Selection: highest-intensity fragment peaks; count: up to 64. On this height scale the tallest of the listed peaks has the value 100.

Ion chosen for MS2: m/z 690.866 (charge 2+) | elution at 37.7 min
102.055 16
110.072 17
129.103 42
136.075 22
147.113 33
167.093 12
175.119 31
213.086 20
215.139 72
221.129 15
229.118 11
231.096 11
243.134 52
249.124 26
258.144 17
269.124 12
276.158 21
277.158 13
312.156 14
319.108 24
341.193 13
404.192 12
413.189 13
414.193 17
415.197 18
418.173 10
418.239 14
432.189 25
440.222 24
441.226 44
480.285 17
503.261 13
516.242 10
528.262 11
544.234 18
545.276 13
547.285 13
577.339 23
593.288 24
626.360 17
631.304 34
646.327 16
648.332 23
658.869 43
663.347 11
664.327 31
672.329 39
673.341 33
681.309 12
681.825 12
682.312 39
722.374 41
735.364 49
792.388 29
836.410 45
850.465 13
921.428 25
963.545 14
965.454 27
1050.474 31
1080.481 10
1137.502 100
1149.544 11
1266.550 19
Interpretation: NGM[Oxidation]VLKPHFH[Carbamidomethyl]K 40%
Peak labels: 110.072 is Imm-H, 129.103 is y1-H2O, 147.113 is y1, 319.108 is b3, 341.193 is y2, 418.173 is b4, 658.869 is p-CH4SO++, 722.374 is y5, 850.465 is y6, 963.545 is y7

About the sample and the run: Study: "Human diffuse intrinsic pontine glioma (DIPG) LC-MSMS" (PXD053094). organism=Homo sapiens. Experimental condition: material: anti-Flag immunoprecipitate from whole-cell lysate; extract: Flag affinity pull-down, SDS-PAGE gel bands. enzyme=trypsin. Mass spectrometer Q Exactive HF, fragmentation HCD.